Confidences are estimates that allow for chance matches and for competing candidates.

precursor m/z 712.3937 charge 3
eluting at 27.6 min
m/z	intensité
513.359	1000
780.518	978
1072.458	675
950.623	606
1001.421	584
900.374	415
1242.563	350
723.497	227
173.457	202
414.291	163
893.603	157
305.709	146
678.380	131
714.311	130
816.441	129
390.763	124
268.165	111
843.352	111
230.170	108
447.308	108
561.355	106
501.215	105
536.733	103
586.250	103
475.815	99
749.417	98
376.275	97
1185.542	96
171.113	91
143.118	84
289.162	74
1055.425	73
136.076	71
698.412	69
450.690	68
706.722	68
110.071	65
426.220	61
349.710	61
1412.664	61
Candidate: (tmt)-ALVPLGIGIATGEQC(cam)HNR
ID confidence: secure
Chemical formula: C89[13C]4H156N27[15N]O27S
Calculated mass: 2134.1520 Da
Precursor mass error: +3.4 ppm
Matched intensity: 82%
Cleavages seen: 14 of 17
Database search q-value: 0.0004
Protein: Mitochondrial enolase superfamily member 1 (ENOSF1, Q7L5Y1)
Residues: 293-310
Order not fixed by the main ion series: A1-L2, P4-L5, N17-R18
Labelled peaks:
mz,ion
110.071,Imm-H
143.118,int. LG-CO
171.113,int. LG
230.170,tag ion
268.165,int. PLG
289.162,y2
414.291,b2
426.220,y3
450.690,y7^2
501.215,y8^2
513.359,b3
536.733,y9^2
586.250,y4
706.722,precursor-NH3^3
714.311,y5
723.497,b5
780.518,b6
843.352,y6
893.603,b7
900.374,y7
950.623,b8
1001.421,y8
1055.425,y9-NH3
1072.458,y9
1185.542,y10
1242.563,y11
1412.664,y13

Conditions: organism=Homo sapiens. Experimental condition: material: sperm from semen; clinical group: normal. Enzyme used for proteolysis: trypsin. These are HCD spectra acquired on Orbitrap Fusion.